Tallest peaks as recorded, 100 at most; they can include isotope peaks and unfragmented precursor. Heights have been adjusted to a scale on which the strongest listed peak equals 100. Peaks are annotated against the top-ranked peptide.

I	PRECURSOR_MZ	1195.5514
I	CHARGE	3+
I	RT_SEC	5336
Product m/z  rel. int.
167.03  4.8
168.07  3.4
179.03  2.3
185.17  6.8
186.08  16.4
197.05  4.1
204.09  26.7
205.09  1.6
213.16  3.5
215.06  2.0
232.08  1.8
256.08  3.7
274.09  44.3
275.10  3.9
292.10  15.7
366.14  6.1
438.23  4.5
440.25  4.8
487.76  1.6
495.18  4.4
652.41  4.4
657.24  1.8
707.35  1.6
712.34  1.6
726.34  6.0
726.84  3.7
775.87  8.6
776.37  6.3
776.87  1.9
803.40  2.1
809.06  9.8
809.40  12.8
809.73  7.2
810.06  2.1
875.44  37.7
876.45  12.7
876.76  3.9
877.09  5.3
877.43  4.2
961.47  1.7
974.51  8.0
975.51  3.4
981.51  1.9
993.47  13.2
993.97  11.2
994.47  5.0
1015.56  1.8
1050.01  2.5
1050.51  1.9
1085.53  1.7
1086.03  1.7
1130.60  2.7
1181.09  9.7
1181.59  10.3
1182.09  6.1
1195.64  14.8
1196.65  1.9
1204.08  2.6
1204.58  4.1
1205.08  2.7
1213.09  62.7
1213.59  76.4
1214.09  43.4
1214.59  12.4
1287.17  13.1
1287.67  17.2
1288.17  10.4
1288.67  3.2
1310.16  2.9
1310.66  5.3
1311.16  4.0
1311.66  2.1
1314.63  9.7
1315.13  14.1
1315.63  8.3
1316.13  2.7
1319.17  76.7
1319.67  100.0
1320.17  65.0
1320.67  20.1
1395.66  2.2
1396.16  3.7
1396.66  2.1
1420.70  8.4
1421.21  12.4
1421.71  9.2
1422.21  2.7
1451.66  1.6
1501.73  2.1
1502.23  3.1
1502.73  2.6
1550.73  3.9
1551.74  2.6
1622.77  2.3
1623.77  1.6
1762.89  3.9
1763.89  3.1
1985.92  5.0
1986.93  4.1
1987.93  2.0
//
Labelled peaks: 707.35 [y6]; 875.44 [y8]; 438.23 [y8(2+)]; 974.51 [y9]; 487.76 [y9(2+)]; 1130.60 [y11]; 1622.77 [y16]; 1985.92 [y19]; 993.47 [y19(2+)]; 1050.01 [y20(2+)]; 1085.53 [y21(2+)]; 1213.09 [y24(2+)]; 809.06 [y24(3+)]; 213.16 [b2]; 652.41 [b7]; 1015.56 [b10]; 1420.70 [b14]; 1762.89 [b18]; 961.47 [y19-CH4SO(2+)]; 1181.09 [y24-CH4SO(2+)]; 1204.08 [y24-H2O(2+)]; 185.17 [a2]; 168.07 [oxonium HexNAc-2H2O]; 186.08 [oxonium HexNAc-H2O]; 204.09 [oxonium HexNAc]; 274.09 [oxonium NeuAc-H2O]; 292.10 [oxonium NeuAc]; 366.14 [oxonium HexHexNAc]; 657.24 [oxonium HexHexNAcNeuAc]; 1319.17 [Y0(2+)]; 440.25 [internal PGTAL]; 205.09 [oxonium HexNAc isotope]; 275.10 [oxonium NeuAc-H2O isotope]; 809.40 [y24(3+) isotope]; 809.73 [y24(3+) 2nd isotope]; 810.06 [y24(3+) 3rd isotope]; 876.45 [y8 isotope]; 975.51 [y9 isotope]; 993.97 [y19(2+) isotope]; 994.47 [y19(2+) 2nd isotope]; 1050.51 [y20(2+) isotope]; 1086.03 [y21(2+) isotope]; 1181.59 [y24-CH4SO(2+) isotope]; 1182.09 [y24-CH4SO(2+) 2nd isotope]; 1204.58 [y24-H2O(2+) isotope]; 1205.08 [y24-H2O(2+) 2nd isotope]; 1213.59 [y24(2+) isotope]; 1214.09 [y24(2+) 2nd isotope]; 1214.59 [y24(2+) 3rd isotope]; 1319.67 [Y0(2+) isotope]; 1320.17 [Y0(2+) 2nd isotope]; 1320.67 [Y0(2+) 3rd isotope]; 1421.71 [b14 isotope]; 1623.77 [y16 isotope]; 1763.89 [b18 isotope]; 1986.93 [y19 isotope]; 1987.93 [y19 2nd isotope]
Matches: {"LVPGTALPHEGSM(+15.99)NSGVVPAC(+57.02)ARSTL plus O-linked sugar of composition HexNAc1Hex1NeuAc2 (+947.323 Da), site not determined": "probable"}

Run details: The sample is from Homo sapiens. Sample details: method: Orbitrap Fusion Lumos, chymotrypsin digest, EThcD. Enzyme used for proteolysis: chymotrypsin. Fragmentation method: HCD.